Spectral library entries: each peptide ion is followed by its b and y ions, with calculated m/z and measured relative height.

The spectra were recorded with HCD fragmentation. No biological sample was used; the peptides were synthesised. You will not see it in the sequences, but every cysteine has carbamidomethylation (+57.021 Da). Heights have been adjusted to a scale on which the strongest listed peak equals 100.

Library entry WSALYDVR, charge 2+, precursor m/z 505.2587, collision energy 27
175.12 7 y1
274.12 23 b2
274.19 25 y2
276.64 1 y4(2+)
333.18 5 y5(2+)
345.16 10 b3
389.21 22 y3
458.24 2 b4
552.28 60 y4
665.36 50 y5
736.40 100 y6
823.43 78 y7

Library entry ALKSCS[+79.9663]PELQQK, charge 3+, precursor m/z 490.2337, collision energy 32
147.11 35 y1
185.13 42 b2
258.66 4 y4(2+)
275.17 29 y2
371.71 24 y6(2+)
400.26 14 b4
403.23 25 y3
516.31 100 y4
560.29 8 b5
642.79 27 y10(2+)
645.36 46 y5
742.41 33 y6
1156.47 5 y9

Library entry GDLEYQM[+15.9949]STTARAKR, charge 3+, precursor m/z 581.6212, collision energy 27
173.06 4 b2
175.12 3 y1
286.14 15 b3
351.72 2 y6(2+)
402.25 2 y7(2+)
415.18 11 b4
445.76 7 y8(2+)
519.28 16 y9(2+)
578.25 3 b5
583.31 41 y10(2+)
664.84 100 y11(2+)
729.36 52 y12(2+)
785.90 9 y13(2+)

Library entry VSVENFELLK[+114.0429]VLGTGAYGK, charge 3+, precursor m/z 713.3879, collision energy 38
147.11 14 y1
187.11 40 b2
204.13 33 y2
367.20 48 y3
415.22 5 b4
438.23 12 y4
495.26 23 y5
529.26 3 b5
554.31 5 y10(2+)
596.30 22 y6
610.85 4 y11(2+)
653.33 100 y7
766.41 73 y8
805.37 3 b7
865.48 47 y9
918.46 3 b8
1107.62 24 y10
1220.70 13 y11
1333.78 8 y12
1462.83 3 y13

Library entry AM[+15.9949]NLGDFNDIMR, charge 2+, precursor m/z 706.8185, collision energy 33
175.12 16 y1
219.08 37 b2
306.16 8 y2
333.12 43 b3
419.24 19 y3
446.21 7 b4
534.27 6 y4
618.26 3 b6
648.31 10 y5
795.38 35 y6
910.41 17 y7
967.43 100 y8
1080.51 20 y9
1194.56 49 y10

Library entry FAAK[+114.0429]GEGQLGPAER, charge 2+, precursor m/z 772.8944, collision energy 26
175.12 6 y1
219.11 10 b2
290.15 5 b3
472.25 20 y4
529.27 48 y5
532.29 21 b4
628.32 37 y11(2+)
642.36 23 y6
663.84 50 y12(2+)
699.36 15 y13(2+)
718.35 9 b6
827.44 33 y8
903.43 13 b8
956.48 18 y9
1013.50 100 y10
1016.52 21 b9
1073.54 12 b10
1255.64 8 y11

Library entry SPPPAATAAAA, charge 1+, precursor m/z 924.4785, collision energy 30
185.09 31 b2
282.14 28 b3
450.23 14 b5
521.27 26 b6
622.32 11 b7
693.36 25 b8
740.39 100 y9
764.39 29 b9
835.43 21 b10
837.45 23 y10

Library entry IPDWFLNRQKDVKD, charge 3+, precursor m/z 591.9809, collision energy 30
134.04 4 y1
211.14 5 b2
262.14 15 y2
326.17 3 b3
361.21 23 y3
476.24 5 y4
501.77 3 y8(2+)
558.31 5 y9(2+)
631.85 12 y10(2+)
707.37 11 b11(2+)
724.89 37 y11(2+)
782.40 47 y12(2+)
830.93 100 y13(2+)
1002.53 3 y8

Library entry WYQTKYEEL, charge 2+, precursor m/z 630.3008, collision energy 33
132.10 91 y1
261.14 16 y2
350.15 48 b2
390.19 8 y3
478.21 34 b3
553.25 11 y4
579.26 22 b4
681.35 82 y5
782.39 100 y6
910.45 75 y7
999.46 22 b7
1073.52 72 y8
1128.50 11 b8

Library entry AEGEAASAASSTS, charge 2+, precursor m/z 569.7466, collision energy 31
106.05 37 y1
201.09 100 b2
207.10 78 y2
258.11 91 b3
294.13 10 y3
387.15 26 b4
452.20 9 y5
458.19 23 b5
529.23 23 b6
610.27 11 y7
616.26 20 b7
687.29 47 b8
758.33 23 b9
845.36 11 b10

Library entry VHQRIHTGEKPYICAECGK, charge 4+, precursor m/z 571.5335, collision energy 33
147.11 21 y1
204.13 20 y2
237.13 51 b2
261.15 5 b4(2+)
362.64 13 y6(2+)
364.16 41 y3
386.22 18 b6(2+)
428.57 7 b11(3+)
436.75 5 b7(2+)
493.21 14 y4
520.62 9 b13(3+)
521.29 7 b4
529.78 11 b9(2+)
549.24 29 y9(2+)
564.24 45 y5
573.96 5 b14(3+)
593.83 25 b10(2+)
634.38 10 b5
640.31 12 y16(3+)
640.66 12 b16(3+)
683.00 70 y17(3+)
723.88 19 b12(2+)
724.28 100 y6
728.69 22 y18(3+)
756.84 9 y13(2+)
771.44 12 b6
780.43 5 b13(2+)
837.36 38 y7
960.48 10 b16(2+)
1000.42 13 y8
1058.55 7 b9
1097.48 38 y9

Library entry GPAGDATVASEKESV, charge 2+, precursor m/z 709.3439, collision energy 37
118.09 9 y1
155.08 100 b2
205.12 12 y2
226.12 50 b3
283.14 13 b4
334.16 2 y3
398.17 32 b5
462.26 36 y4
469.20 8 b6
568.28 3 y11(2+)
570.25 5 b7
591.30 10 y5
607.29 1 b13(2+)
669.32 3 b8
678.33 14 y6
749.37 17 y7
848.44 6 y8
949.48 5 y9
1020.52 5 y10
1135.55 2 y11
1192.57 6 y12
1263.61 5 y13

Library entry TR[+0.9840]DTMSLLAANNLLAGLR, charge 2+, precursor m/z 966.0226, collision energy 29
175.12 17 y1
259.14 17 b2
345.22 23 y3
374.17 8 b3
416.26 25 y4
475.21 8 b4
529.35 10 y5
642.43 6 y6
756.47 6 y7
870.52 24 y8
941.55 74 y9
1012.59 100 y10
1125.67 72 y11
1238.76 29 y12
1325.79 50 y13
1672.91 23 y16